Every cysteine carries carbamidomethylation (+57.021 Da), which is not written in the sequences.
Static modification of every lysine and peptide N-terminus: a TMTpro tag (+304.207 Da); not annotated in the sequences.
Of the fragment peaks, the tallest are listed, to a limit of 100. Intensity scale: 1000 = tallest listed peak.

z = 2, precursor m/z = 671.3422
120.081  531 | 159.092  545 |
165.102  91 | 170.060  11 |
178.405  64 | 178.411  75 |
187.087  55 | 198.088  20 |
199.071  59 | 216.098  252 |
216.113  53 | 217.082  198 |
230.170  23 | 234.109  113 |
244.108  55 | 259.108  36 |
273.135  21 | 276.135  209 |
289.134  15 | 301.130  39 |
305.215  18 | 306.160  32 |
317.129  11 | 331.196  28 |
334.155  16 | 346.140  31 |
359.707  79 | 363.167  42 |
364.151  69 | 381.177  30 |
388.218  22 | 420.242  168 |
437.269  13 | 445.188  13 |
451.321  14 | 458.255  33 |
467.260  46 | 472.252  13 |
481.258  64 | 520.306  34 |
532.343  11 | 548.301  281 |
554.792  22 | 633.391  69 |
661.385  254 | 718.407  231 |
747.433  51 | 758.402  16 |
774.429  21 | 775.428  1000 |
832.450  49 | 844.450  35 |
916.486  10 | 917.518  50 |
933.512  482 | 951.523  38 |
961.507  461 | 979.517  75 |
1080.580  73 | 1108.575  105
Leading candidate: DQLGGWFQS
Probability correct: 0.99
Also possible: none close
PTMs: only the fixed ones
Formula: C55[13C]7H89N13[15N]2O18
Calculated monoisotopic mass: 1340.6686 Da
Mass error: +1.0 ppm
Explained intensity: 83%
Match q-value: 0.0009
Source protein: Isoleucine--tRNA ligase, mitochondrial (IARS2, Q9NSE4)
Protein positions: 626-634
Peptide ends: one end was not made by the enzyme
Order taken from the database: Q8-S9
Ions assigned: b5 (775.428), W immonium (159.092), F immonium (120.081), a6 (933.512), b6 (961.507), b2 (548.301), b3 (661.385), y2-H2O (216.098), b4 (718.407), int FQ (276.135), y2-NH3 (217.082), b1 (420.242), y2 (234.109), b7 (1108.575), a7 (1080.580), a3 (633.391), y3-NH3 (364.151), int GW (244.108), int GW-CO (216.113), a5 (747.433), y3-H2O (363.167), int GGW (301.130), a2 (520.306), int WF-CO (306.160), y3 (381.177), tag ion (305.215), b5-NH3 (758.402), int WF (334.155)

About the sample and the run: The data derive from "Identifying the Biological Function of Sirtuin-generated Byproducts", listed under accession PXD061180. The specimen is from Homo sapiens. The sample: strain: HCT116; material: cell lysate; extract: soluble fraction after 48-58 °C heat gradient; multiplexed treatments: water control, O-acetyl-ADP-ribose, ADP-ribose, nicotinamide, NAD, AMP (1 mM each). The proteins had been digested by trypsin. Data were collected with HCD fragmentation on Orbitrap Fusion Lumos.